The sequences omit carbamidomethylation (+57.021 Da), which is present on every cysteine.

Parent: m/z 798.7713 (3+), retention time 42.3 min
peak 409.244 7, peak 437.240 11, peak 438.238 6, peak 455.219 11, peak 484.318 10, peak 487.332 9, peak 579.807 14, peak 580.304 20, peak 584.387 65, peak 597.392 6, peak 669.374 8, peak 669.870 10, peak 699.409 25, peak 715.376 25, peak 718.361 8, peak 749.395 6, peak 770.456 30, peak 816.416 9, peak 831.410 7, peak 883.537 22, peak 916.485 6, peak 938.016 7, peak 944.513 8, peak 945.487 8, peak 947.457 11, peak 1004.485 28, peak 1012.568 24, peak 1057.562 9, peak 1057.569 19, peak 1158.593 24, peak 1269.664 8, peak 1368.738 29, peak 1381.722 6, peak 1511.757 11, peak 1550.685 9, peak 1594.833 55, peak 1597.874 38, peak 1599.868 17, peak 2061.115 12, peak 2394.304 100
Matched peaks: y4 at 487.332, y5 at 584.387, y12^2 at 669.374, y12^2 13C at 669.870, y6 at 699.409, y7 at 770.456, b8 at 831.410, y8 at 883.537, y17^2 at 938.016, b18-18^2 at 945.487, y9 at 1012.568, b10 at 1057.569, b12 at 1269.664, b14 at 1511.757, y19 at 2061.115, parent at 2394.304
Proposed peptides:
1. GYLSVSHSILPDIEIADPALKR - 0.99
Modified residues: none
Molecular formula: C108H176N28O33
Monoisotopic mass: 2393.2955 Da
Error: -1.4 ppm
From protein: Inosine-uridine nucleoside N-ribohydrolase (CCNA_02005, A0A0H3C7Y5)
Residues: 273-294
Taxon: Caulobacter vibrioides
Residues the ladder does not order: G1-L3, S4-V5, S6-S8, P11-D12, A19-R22

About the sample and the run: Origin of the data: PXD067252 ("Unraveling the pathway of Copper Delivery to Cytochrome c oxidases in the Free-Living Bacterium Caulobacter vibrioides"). Sample: Caulobacter vibrioides NA1000. Conditions of this sample: strain: NA1000; material: whole cells. Digestion protease: trypsin. Acquisition instrument: timsTOF Pro.